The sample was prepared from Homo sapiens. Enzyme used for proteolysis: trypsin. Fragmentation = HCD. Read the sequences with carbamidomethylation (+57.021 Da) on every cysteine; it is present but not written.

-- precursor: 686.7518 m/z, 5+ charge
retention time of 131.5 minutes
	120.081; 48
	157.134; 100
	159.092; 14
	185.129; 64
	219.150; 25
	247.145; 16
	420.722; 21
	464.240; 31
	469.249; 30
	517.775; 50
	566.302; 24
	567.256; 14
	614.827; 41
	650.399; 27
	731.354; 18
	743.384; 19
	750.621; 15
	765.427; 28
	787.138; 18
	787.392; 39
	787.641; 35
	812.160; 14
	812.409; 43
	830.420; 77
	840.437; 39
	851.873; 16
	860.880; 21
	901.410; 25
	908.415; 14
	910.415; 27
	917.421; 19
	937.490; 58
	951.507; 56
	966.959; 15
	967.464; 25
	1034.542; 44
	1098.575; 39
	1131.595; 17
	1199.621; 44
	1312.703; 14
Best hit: ALVFVDNHDNQRGHGAGGASILTFWDARLYK isolated at M+1, 0.40; alternatively ALVFVDN[+0.9840]HDNQRGHGAGGASILTFWDARLYK, 0.05; alternatively ALVFVDNHDN[+0.9840]QRGHGAGGASILTFWDARLYK, 0.05; alternatively ALVFVDNHDNQ[+0.9840]RGHGAGGASILTFWDARLYK, 0.05
Measured neutral mass: 3428.723 Da (M+1 peak)
Peak labels (best match): [(120.081, "immonium F"), (157.134, "a2"), (159.092, "immonium W"), (185.129, "b2"), (650.399, "y5"), (765.427, "y6"), (951.507, "y7"), (1098.575, "y8"), (1199.621, "y9"), (1312.703, "y10")]